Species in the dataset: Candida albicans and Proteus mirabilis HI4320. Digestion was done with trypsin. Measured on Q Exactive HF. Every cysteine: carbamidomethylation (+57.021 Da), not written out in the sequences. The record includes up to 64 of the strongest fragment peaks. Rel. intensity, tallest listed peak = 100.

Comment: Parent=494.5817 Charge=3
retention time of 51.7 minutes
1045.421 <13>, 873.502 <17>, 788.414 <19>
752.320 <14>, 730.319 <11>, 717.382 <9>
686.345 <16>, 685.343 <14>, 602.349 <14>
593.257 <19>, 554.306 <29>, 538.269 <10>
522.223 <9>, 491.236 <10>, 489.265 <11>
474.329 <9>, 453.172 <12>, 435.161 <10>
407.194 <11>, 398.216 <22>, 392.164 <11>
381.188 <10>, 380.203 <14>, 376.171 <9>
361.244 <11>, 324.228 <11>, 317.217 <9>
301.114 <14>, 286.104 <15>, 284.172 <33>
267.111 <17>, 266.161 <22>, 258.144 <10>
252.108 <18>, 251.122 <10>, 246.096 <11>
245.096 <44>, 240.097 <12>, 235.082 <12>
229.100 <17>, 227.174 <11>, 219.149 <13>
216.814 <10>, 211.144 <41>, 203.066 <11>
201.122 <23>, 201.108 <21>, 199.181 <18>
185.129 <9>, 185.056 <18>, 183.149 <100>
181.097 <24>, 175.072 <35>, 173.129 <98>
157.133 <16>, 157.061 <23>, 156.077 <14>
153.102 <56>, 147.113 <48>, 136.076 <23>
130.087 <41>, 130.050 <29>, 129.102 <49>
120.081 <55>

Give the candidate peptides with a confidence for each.
IPILADEHADMEK
Assignment confidence: near certain

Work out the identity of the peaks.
{"129.102": "y1-18", "130.087": "y1-17", "147.113": "y1", "183.149": "a2", "211.144": "b2", "258.144": "y2-18", "324.228": "b3", "407.194": "y3", "453.172": "internal ADEH", "522.223": "y4", "538.269": "b10^2+", "593.257": "y5", "730.319": "y6", "1045.421": "y9"}

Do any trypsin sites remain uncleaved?
Missed cleavages: none.

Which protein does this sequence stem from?
Valine--tRNA ligase (valS, B4F2M9, Proteus mirabilis), residues 270 to 282.